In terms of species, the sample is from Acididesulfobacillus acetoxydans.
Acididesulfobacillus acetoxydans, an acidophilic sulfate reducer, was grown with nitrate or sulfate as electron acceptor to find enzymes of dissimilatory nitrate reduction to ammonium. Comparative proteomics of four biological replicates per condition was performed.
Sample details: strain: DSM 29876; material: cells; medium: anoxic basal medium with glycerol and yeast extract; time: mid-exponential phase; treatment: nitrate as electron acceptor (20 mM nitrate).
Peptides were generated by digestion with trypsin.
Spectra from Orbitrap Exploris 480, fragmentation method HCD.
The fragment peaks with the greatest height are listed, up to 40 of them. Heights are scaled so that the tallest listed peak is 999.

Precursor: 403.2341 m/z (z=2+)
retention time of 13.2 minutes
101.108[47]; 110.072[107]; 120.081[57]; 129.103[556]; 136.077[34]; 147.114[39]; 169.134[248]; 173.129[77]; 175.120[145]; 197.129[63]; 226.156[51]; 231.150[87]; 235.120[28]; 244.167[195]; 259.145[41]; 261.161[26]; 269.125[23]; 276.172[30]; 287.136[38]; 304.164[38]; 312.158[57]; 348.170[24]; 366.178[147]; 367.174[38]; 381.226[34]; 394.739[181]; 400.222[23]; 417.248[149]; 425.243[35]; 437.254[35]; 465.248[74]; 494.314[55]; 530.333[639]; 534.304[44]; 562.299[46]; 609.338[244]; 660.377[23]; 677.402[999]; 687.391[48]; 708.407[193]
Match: PVDIHPK
Match probability: 0.99
Chemical formula: C37H60N10O10; Theoretical neutral mass: 804.4494 Da; Mass error: +5.3 ppm; Intensity explained: 45%; Bond coverage: 6 of 6; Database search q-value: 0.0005; Peptide ends: one end was not made by the enzyme
Fragment ions: [(101.108, "K immonium"), (110.072, "H immonium"), (129.103, "y1-H2O+"), (147.114, "y1+"), (169.134, "a2+"), (197.129, "b2+"), (226.156, "y2-H2O+"), (244.167, "y2+"), (312.158, "b3+"), (366.178, "internal DIH"), (381.226, "y3+"), (425.243, "b4+"), (465.248, "internal VDIH"), (494.314, "y4+"), (534.304, "a5+"), (562.299, "b5+"), (609.338, "y5+"), (708.407, "y6+")]